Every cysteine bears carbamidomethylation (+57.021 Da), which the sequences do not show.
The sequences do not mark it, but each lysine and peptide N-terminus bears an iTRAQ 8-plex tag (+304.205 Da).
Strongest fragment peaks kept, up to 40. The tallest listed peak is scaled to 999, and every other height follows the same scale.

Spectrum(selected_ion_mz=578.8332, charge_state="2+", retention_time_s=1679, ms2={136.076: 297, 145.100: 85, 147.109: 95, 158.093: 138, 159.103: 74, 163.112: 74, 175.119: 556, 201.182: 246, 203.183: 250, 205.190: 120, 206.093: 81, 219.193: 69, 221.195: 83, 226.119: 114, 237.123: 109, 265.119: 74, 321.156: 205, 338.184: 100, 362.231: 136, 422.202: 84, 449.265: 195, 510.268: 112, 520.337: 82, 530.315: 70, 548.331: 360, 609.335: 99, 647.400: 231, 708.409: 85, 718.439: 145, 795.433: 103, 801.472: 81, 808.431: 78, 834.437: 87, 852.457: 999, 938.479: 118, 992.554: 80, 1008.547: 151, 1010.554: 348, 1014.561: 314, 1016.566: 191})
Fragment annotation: 175.119 = y1 | 548.331 = b3 | 136.076 = Y immonium | 647.400 = b4 | 321.156 = y2-NH3 | 449.265 = b2 | 718.439 = b5 | 158.093 = y1-NH3 | 362.231 = b1 | 510.268 = y4 | 237.123 = int(TY-CO) | 795.433 = y7 | 338.184 = y2 | 609.335 = y5 | 708.409 = y6 | 422.202 = y3-NH3 | 520.337 = a3 | 801.472 = b6-H2O | 265.119 = int(TY) | 530.315 = b3-H2O
Assignment: GSVVATYR
Conf.: very high, 99%
Share of listed intensity explained: 47%
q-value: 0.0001

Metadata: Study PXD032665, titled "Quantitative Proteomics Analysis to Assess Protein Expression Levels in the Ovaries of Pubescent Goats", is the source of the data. Organism of origin: Capra hircus. Recorded for this sample: strain: Anhui white goat; material: ovary; itraq mix: prepubertal and pubertal ovaries. The protein sample was treated with trypsin for digestion. Instrument used: Q Exactive HF.